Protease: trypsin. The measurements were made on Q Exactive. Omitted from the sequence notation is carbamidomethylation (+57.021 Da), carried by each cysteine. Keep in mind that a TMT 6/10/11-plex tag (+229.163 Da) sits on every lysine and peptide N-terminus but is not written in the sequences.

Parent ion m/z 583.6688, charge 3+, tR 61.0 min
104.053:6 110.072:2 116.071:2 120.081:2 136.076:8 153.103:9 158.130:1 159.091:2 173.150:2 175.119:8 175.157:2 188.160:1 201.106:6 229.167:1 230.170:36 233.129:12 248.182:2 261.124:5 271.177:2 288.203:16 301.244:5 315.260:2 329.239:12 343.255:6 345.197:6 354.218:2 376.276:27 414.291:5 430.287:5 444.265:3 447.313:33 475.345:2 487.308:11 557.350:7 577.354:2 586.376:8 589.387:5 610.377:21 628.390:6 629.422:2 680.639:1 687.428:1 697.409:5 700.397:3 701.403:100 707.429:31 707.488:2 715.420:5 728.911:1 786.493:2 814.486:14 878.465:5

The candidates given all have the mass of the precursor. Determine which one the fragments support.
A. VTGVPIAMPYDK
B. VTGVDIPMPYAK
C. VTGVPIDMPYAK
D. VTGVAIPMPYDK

Chosen: B (VTGVDIPMPYAK). Matched b and y ions: 5 for A, 11 for B, 9 for C and 5 for D.

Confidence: 0.99
Fragment matches: b5 at 701.403 | intact tag at 230.170 | y2 at 447.313 | y4 at 707.429 | y1 at 376.276 | y3 at 610.377 | b6 at 814.486 | int PY-CO at 233.129 | b1 at 329.239 | b3 at 487.308 | imm(Y) at 136.076 | b4 at 586.376 | imm(M) at 104.053 | a1 at 301.244 | b2 at 430.287 | int PY at 261.124 | a6 at 786.493 | y4^2 at 354.218